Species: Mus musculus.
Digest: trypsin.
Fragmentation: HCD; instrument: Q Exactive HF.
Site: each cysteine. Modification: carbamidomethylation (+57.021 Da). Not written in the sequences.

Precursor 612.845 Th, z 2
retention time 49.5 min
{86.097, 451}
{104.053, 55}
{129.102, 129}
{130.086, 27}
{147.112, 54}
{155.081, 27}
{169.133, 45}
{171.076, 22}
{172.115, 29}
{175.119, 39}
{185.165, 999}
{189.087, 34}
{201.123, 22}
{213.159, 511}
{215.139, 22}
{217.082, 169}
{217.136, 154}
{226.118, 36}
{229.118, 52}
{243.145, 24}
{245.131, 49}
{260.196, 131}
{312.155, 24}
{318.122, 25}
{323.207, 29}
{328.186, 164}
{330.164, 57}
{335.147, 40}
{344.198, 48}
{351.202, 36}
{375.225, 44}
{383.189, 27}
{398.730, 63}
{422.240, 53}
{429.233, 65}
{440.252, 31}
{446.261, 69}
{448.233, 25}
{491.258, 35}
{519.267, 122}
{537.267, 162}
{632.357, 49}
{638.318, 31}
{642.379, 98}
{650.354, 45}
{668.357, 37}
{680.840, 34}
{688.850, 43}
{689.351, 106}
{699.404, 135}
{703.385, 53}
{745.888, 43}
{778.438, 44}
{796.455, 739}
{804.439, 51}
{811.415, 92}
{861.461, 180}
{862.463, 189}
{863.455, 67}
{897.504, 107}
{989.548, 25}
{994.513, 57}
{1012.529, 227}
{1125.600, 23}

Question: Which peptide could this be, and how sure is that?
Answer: VLDTPGPVADLK, probability 0.99

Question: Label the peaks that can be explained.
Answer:
y1	147.112
y2	260.196
y3	375.225
y4	446.261
y6	642.379
y7	699.404
y8	796.455
y8 2+	398.730
y9	897.504
y10	1012.529
b2	213.159
b3	328.186
b4	429.233
y1-H2O	129.102
y1-NH3	130.086
y8-H2O	778.438
y9-H2O 2+	440.252
y10-H2O	994.513
a2	185.165
int. PG	155.081
int. DT-CO	189.087
int. LD-CO	201.123
int. DT	217.082
int. LD	229.118
int. LDT-H2O	312.155
int. LDT	330.164
int. PGPV	351.202
int. PVAD	383.189
int. PGPVA	422.240
int. PGPVAD	537.267
imm(L/I)	86.097